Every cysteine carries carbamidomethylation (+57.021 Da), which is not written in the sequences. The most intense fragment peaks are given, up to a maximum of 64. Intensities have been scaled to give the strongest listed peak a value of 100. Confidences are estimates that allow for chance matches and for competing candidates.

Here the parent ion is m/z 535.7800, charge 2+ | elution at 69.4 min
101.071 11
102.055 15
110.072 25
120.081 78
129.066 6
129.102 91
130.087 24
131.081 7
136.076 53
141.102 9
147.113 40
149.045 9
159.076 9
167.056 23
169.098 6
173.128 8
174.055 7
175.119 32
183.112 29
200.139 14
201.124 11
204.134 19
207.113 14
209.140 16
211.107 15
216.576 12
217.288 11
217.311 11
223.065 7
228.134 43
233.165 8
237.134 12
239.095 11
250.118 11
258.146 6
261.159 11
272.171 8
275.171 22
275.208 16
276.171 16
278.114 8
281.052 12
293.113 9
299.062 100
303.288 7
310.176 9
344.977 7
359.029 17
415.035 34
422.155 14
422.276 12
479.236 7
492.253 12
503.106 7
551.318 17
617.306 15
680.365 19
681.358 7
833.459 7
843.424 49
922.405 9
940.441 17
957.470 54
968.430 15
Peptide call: INYEEFKK [0.99]
Mods: none
Molecular formula: C50H75N11O15
Calculated monoisotopic mass: 1069.5444 Da
Precursor mass error: +1.0 ppm
Matched intensity: 47%
Backbone bonds with an ion: 7 of 7
Protein's organism: Homo sapiens
Observed mass: 1069.545 Da
Residues whose order the peaks leave open: none
Peak assignments:
mz,ion
147.113,y1
275.208,y2
422.276,y3
551.318,y4
680.365,y5
843.424,y6
957.470,y7
479.236,y7++
228.134,b2
129.102,y1-H2O
130.087,y1-NH3
940.441,y7-NH3
211.107,b2-NH3
200.139,a2
422.155,internal-YEE
102.055,Imm-E
120.081,Imm-F
136.076,Imm-Y

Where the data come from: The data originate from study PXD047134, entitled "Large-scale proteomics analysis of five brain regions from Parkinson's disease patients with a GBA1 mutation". Sample from Homo sapiens. The sample: material: brain tissue; clinical group: control. The sample was digested using trypsin. Spectra were recorded on Q Exactive HF using HCD fragmentation.